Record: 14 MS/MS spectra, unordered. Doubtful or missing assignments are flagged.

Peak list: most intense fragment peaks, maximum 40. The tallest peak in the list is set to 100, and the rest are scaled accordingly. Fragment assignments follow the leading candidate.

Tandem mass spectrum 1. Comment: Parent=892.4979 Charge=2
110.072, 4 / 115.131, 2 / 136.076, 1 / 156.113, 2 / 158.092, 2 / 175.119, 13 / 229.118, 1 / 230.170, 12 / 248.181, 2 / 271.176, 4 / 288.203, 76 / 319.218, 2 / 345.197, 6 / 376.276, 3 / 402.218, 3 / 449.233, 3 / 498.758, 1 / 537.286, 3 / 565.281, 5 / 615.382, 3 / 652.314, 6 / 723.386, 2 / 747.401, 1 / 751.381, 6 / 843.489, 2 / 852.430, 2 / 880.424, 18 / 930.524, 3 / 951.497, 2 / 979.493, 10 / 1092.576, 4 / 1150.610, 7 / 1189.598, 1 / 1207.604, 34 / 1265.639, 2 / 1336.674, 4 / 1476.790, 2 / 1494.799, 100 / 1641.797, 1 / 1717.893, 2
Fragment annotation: no ion series assigned
Candidate peptides: unidentified

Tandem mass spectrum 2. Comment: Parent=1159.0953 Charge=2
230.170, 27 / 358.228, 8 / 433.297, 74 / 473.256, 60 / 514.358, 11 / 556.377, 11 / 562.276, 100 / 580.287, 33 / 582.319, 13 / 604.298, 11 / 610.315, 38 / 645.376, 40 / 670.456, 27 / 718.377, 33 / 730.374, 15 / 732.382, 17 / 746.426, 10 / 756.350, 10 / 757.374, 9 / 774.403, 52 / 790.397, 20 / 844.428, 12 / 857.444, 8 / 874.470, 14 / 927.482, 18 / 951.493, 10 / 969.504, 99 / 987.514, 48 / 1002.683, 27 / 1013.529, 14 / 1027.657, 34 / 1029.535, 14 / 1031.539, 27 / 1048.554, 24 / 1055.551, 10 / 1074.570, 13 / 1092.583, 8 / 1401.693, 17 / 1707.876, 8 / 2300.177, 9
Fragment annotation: no ion series assigned
Candidate peptides: no confident match

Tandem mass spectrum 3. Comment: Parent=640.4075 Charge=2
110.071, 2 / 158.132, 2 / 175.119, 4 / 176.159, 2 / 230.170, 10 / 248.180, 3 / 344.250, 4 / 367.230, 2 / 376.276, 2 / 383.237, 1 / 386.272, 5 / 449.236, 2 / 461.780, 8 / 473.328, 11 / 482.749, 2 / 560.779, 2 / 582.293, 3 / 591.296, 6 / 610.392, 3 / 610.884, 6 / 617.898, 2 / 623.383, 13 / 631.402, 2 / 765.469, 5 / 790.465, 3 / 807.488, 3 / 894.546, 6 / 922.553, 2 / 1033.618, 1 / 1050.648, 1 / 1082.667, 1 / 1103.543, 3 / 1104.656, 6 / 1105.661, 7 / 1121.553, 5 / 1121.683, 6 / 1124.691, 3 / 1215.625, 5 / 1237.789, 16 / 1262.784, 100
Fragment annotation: no ion series assigned
Candidate peptides: no confident match

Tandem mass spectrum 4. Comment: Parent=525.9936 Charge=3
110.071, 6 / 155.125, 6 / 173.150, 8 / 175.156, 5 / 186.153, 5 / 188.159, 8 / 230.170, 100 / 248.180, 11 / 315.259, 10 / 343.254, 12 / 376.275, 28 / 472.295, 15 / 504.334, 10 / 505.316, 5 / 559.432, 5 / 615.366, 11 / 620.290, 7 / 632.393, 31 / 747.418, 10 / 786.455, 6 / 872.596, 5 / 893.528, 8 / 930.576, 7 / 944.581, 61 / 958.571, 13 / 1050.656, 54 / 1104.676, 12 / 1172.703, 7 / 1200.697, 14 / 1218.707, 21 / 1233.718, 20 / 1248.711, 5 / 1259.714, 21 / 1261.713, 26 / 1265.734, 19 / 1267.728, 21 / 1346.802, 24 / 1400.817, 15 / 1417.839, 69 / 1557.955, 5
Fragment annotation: intact tag at 230.170, b4 at 944.581, y3 at 632.393, y1 at 376.275, y6 at 1233.718, b2 at 472.295, b6 at 1200.697, b1 at 343.254, y5 at 1104.676, y3-NH3 at 615.366, a1 at 315.259, y4 at 747.418, y2 at 504.334, a6 at 1172.703
Candidate peptides:
#1 (+229.16)-IEK(+229.16)DQQK(+229.16): high

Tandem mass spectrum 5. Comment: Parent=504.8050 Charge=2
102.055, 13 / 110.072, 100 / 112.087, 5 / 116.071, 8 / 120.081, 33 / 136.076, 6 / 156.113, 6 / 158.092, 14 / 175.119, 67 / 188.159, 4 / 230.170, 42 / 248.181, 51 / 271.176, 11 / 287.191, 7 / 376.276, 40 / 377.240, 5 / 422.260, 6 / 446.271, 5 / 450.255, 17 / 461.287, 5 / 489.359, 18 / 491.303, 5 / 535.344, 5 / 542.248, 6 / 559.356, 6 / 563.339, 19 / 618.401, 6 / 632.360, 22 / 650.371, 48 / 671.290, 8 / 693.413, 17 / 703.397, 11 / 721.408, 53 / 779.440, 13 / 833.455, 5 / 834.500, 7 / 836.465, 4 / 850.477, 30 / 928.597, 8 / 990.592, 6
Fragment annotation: y1 at 175.119, b5 at 721.408, b4 at 650.371, intact tag at 230.170, b4-H2O at 632.360, b3 at 563.339, b2 at 450.255, a5 at 693.413, y1-NH3 at 158.092, b5-H2O at 703.397, y2-NH3 at 271.176, b1 at 287.191, a2 at 422.260, immonium Y at 136.076, y5 at 559.356, immonium R-NH3 at 112.087, y4 at 446.271, a3 at 535.344
Candidate peptides:
#1 (+229.16)-GYLSAIR: moderate
#2 (+229.16)-GYISALR: very low

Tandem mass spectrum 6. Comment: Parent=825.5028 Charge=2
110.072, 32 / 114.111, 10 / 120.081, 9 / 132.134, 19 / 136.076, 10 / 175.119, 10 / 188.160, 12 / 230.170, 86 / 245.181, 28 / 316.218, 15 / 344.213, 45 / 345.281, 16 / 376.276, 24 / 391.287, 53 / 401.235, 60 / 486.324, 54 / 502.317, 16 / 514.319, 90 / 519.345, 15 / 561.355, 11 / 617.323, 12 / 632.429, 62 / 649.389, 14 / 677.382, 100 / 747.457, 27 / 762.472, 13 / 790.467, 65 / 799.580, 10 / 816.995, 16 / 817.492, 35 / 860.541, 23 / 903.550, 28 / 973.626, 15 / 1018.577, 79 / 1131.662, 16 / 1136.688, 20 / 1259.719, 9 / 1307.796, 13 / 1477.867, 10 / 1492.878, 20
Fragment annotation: no ion series assigned
Candidate peptides: unidentified

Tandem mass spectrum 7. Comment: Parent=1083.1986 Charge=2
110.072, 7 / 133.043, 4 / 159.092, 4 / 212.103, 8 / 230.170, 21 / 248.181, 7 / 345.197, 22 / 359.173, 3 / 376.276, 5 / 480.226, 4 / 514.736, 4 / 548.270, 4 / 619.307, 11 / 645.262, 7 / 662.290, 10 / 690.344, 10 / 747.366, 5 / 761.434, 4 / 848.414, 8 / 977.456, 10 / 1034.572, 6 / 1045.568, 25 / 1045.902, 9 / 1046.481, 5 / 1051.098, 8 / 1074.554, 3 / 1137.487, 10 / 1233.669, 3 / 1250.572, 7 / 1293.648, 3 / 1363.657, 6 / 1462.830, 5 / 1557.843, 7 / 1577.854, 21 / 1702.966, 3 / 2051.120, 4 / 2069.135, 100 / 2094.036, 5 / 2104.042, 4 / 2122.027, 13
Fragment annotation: no ion series assigned
Candidate peptides: no confident match

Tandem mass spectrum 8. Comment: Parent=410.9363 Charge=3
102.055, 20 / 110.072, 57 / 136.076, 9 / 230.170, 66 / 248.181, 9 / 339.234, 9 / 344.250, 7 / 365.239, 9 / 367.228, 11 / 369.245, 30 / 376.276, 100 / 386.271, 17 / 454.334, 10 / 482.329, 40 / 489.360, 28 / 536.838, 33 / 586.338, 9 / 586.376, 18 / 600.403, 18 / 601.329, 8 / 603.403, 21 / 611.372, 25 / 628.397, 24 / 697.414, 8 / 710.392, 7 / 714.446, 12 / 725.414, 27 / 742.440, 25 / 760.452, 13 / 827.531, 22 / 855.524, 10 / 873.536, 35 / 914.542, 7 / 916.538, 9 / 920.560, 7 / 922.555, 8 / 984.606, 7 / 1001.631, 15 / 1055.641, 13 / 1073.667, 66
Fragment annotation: y1 at 376.276, intact tag at 230.170, y2 at 489.360, b5-NH3 at 725.414, b5 at 742.440, a6 at 827.531, immonium E at 102.055, b1 at 386.271, a5 at 714.446, b6 at 855.524
Candidate peptides:
#1 (+229.16)-RVGEALK(+229.16): low

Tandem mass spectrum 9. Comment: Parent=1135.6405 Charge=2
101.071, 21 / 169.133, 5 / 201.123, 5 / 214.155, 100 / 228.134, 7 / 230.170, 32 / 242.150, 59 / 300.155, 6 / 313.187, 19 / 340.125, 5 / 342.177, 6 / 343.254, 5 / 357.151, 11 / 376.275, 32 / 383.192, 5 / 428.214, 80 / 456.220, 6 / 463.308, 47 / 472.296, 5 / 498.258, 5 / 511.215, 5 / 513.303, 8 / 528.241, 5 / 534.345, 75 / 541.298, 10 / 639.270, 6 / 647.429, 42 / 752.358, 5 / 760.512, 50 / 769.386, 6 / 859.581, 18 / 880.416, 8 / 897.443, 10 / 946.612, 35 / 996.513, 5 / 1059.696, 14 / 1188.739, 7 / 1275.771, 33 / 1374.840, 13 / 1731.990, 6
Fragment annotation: no ion series assigned
Candidate peptides: unknown

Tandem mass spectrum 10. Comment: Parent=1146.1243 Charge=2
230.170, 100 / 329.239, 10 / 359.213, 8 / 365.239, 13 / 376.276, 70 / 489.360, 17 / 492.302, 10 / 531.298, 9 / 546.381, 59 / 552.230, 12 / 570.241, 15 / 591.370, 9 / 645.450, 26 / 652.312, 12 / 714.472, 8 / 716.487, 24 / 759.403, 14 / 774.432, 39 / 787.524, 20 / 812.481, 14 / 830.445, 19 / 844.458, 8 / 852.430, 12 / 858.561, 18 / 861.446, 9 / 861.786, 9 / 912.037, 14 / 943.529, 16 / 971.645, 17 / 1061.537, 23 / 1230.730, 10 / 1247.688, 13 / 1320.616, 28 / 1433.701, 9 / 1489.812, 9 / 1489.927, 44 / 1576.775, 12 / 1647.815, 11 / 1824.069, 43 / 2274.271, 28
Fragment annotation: no ion series assigned
Candidate peptides: no peptide assigned

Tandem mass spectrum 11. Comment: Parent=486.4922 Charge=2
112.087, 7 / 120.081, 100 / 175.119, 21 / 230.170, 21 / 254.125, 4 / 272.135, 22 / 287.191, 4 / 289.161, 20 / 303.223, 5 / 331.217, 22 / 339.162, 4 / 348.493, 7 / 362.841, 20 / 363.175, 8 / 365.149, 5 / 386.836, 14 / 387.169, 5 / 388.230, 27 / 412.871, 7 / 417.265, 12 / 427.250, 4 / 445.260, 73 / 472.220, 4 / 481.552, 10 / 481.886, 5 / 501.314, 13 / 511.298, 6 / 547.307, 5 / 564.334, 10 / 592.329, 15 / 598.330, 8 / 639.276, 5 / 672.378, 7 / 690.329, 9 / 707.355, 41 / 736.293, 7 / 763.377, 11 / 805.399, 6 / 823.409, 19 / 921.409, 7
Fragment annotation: no ion series assigned
Candidate peptides: none found

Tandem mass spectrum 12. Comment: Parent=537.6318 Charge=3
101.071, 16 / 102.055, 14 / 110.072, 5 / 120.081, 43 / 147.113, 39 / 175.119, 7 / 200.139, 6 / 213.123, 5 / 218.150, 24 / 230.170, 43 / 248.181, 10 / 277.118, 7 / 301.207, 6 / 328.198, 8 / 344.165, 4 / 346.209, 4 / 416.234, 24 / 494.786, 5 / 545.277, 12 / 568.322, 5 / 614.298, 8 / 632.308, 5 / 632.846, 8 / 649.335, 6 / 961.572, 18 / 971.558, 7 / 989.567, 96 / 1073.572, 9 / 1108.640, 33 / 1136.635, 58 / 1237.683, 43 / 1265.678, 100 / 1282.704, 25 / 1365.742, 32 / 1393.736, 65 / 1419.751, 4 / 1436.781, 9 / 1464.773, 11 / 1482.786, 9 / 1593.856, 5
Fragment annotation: no ion series assigned
Candidate peptides: no reliable match

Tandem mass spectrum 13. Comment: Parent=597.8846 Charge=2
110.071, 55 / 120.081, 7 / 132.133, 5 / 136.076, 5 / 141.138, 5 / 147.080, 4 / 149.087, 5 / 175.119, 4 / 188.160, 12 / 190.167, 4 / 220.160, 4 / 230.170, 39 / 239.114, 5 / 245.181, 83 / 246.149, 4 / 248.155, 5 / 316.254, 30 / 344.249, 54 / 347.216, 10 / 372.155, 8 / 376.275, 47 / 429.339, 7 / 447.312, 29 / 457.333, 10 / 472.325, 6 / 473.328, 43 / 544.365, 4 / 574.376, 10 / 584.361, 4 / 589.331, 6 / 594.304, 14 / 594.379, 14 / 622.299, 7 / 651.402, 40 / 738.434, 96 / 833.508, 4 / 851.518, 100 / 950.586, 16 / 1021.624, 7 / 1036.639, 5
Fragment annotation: no ion series assigned
Candidate peptides: not identified

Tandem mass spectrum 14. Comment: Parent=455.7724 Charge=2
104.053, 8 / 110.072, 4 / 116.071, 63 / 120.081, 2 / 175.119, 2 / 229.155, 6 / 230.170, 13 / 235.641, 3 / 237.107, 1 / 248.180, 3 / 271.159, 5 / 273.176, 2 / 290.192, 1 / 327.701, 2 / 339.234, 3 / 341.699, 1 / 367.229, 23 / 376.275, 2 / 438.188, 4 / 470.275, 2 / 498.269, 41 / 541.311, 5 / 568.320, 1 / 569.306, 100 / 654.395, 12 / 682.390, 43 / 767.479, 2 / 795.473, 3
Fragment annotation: no ion series assigned
Candidate peptides: unknown

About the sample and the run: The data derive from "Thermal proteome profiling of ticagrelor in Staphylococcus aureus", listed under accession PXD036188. Species: Staphylococcus aureus. Proteolytic enzyme: trypsin. The instrument used was Q Exactive.